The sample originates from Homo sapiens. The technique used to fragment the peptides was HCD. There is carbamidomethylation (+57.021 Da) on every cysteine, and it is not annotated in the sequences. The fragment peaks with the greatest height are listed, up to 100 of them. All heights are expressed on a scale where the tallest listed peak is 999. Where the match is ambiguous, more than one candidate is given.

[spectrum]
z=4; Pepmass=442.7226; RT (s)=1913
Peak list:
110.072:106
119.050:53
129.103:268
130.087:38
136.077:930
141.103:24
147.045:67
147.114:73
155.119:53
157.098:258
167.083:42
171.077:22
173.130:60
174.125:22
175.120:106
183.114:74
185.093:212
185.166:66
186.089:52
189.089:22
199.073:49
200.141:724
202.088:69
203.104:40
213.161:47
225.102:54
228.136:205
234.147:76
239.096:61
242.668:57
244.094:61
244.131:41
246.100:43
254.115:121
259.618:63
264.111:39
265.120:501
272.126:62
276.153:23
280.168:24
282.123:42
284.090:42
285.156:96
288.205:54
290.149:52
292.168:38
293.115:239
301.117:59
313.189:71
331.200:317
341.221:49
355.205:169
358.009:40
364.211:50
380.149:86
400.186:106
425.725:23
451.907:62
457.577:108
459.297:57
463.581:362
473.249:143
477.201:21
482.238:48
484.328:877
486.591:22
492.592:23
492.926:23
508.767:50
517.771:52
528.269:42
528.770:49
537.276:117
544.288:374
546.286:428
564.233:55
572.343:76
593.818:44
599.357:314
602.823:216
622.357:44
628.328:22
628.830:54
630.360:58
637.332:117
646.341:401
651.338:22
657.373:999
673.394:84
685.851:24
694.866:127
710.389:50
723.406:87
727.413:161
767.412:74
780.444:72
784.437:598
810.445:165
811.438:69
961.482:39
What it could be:
1) YESPSLGSHSTYKPSK | high
Calculated monoisotopic mass: 1766.8475 Da
Backbone bonds with an ion: 13 of 15
Species: Homo sapiens
What each peak is: 136.077 (imm(Y)), 265.120 (a2), 546.286 (y10²⁺), 646.341 (y12²⁺), 463.581 (y13³⁺), 331.200 (y3), 129.103 (y1-H2O), 157.098 (y3-H2O²⁺), 293.115 (b2), 602.823 (y11²⁺), 810.445 (y7), 694.866 (y13²⁺), 254.115 (int. SPS-H2O), 537.276 (y10-H2O²⁺), 637.332 (y12-H2O²⁺), 110.072 (imm(H)), 723.406 (y6), 380.149 (b3), 234.147 (y2), 147.114 (y1), 313.189 (y3-H2O), 272.126 (int. SPS), 459.297 (y4), 564.233 (b5), 517.771 (y9²⁺), 508.767 (y9-H2O²⁺), 593.818 (y11-H2O²⁺), 622.357 (y5), 282.123 (int. GSH), 264.111 (int. GSH-H2O), 130.087 (y1-NH3), 492.926 (y14³⁺ isotope), 492.592 (y14³⁺), 477.201 (b4)